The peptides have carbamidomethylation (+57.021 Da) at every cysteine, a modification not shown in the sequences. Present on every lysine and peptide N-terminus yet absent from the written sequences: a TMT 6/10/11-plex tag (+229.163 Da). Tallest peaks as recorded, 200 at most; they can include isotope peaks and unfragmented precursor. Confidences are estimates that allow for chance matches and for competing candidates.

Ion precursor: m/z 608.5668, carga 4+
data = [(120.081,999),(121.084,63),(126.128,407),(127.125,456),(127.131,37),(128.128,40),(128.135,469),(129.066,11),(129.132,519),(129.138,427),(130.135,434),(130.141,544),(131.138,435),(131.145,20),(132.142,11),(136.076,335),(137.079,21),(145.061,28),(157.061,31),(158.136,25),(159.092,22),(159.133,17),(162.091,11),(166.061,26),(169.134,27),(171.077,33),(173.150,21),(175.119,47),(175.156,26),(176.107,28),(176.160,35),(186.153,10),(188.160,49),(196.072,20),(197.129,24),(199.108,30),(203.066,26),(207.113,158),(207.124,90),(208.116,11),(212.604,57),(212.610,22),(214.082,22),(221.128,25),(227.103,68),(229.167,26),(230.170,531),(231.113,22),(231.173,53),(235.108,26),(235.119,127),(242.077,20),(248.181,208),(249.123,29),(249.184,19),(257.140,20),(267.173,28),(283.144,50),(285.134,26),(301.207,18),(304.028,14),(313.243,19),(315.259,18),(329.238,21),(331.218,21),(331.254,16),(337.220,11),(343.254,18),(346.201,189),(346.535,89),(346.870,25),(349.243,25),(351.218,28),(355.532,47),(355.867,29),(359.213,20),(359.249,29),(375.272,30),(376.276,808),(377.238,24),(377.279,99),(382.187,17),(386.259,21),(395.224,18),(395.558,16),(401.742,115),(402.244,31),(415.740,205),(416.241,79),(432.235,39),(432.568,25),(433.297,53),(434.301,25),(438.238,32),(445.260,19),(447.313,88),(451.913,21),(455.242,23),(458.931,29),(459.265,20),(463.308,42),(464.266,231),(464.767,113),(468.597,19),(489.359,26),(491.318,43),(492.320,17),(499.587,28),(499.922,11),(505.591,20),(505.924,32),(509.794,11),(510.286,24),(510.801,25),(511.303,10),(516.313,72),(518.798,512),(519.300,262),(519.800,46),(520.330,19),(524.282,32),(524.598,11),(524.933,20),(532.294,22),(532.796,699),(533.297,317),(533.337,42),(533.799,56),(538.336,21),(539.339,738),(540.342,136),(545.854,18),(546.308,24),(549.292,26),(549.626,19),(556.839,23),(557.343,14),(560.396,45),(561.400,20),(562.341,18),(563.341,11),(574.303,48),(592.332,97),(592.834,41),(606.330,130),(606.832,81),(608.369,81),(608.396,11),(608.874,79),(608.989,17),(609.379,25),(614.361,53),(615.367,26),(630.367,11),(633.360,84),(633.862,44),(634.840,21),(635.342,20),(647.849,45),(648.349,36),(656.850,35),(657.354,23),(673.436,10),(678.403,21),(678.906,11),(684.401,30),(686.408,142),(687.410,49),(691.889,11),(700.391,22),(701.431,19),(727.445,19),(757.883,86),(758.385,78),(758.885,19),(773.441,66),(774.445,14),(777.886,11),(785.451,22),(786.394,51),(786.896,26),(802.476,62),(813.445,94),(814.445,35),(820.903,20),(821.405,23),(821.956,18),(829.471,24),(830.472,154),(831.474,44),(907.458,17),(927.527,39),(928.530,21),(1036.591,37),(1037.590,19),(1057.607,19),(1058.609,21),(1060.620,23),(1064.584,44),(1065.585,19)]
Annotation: 376.276 -> y1 +K, 539.339 -> y2 +Y, 686.408 -> y3 +F, 773.441 -> y4 +S, 377.238 -> b1 +F, 533.337 -> b2 +R, 267.173 -> b2^2+, 701.431 -> b4 +PA, 351.218 -> b4^2+, 830.472 -> b5 +E, 415.740 -> b5^2+, 927.527 -> b6 +P, 464.266 -> b6^2+, 1064.584 -> b7 +H, 532.796 -> b7^2+, 355.532 -> b7^3+, 606.330 -> b8^2+ +F, 656.850 -> b9^2+ +T, 438.238 -> b9^3+, 757.883 -> b11^2+ +SD, 505.591 -> b11^3+, 786.394 -> b12^2+ +G, 524.598 -> b12^3+, 359.249 -> y1-17, 516.313 -> b2-17, 684.401 -> b4-17, 813.445 -> b5-17, 524.282 -> b7-17^2+, 647.849 -> b9-18^2+, 777.886 -> b12-17^2+, 820.903 -> b13-18^2+, 349.243 -> a1, 673.436 -> a4, 802.476 -> a5, 1036.591 -> a7, 145.061 -> internal-GS, 199.108 -> internal-EP-28, 203.066 -> internal-SD, 207.113 -> internal-SF-28, 207.124 -> internal-PH-28, 221.128 -> internal-FT-28, 227.103 -> internal-EP, 231.113 -> internal-FT-18, 235.108 -> internal-SF, 235.119 -> internal-PH, 249.123 -> internal-FT, 257.140 -> internal-HF-28, 285.134 -> internal-HF, 382.187 -> internal-PHF, 120.081 -> imm. F, 136.076 -> imm. Y, 230.170 -> whole tag, 126.128 -> tag reporter, 127.125 -> tag reporter, 127.131 -> tag reporter, 128.128 -> tag reporter, 128.135 -> tag reporter, 129.132 -> tag reporter, 129.138 -> tag reporter, 130.135 -> tag reporter, 130.141 -> tag reporter, 131.138 -> tag reporter, 131.145 -> tag reporter, 121.084 -> imm. F 13C, 132.142 -> tag reporter 13C, 137.079 -> imm. Y 13C, 208.116 -> internal-SF-28 13C, 231.173 -> whole tag 13C, 355.867 -> b7^3+ 13C, 377.279 -> y1 13C, 416.241 -> b5^2+ 13C, 464.767 -> b6^2+ 13C, 505.924 -> b11^3+ 13C, 524.933 -> b12^3+ 13C, 533.297 -> b7^2+ 13C, 533.799 -> b7^2+ 13C2, 540.342 -> y2 13C, 606.832 -> b8^2+ 13C, 648.349 -> b9-18^2+ 13C, 657.354 -> b9^2+ 13C, 687.410 -> y3 13C, 758.385 -> b11^2+ 13C, 758.885 -> b11^2+ 13C2, 774.445 -> y4 13C, 786.896 -> b12^2+ 13C, 814.445 -> b5-17 13C, 821.405 -> b13-18^2+ 13C, 831.474 -> b5 13C, 928.530 -> b6 13C, 1037.590 -> a7 13C, 1065.585 -> b7 13C
ID: FRPAEPHFTSDGSSFYK
ID confidence: secure
Molecular formula: C107[13C]8H165N25[15N]2O31 | Mass error: +0.3 ppm | Share of listed intensity explained: 74% | Cleavages seen: 14 of 16 | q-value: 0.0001 | Protein: Dipeptidyl peptidase 4 (Dpp4, P28843) | Protein's organism: Mus musculus | Residues whose order the peaks leave open: P3-A4, S10-D11

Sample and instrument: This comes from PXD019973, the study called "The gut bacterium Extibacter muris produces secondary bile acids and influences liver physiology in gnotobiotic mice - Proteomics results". The origin of the sample is Mus musculus. Mice were colonized from birth with the minimal microbiota Oligo-MM with or without Extibacter muris and fed a low-fat or high-fat diet for eight weeks. Liver proteomes were measured by TMT-labelled untargeted proteomics to assess the effect of E. muris colonization. Sample conditions: material: liver. Enzyme used for proteolysis: trypsin. Instrument for these spectra: Q Exactive HF.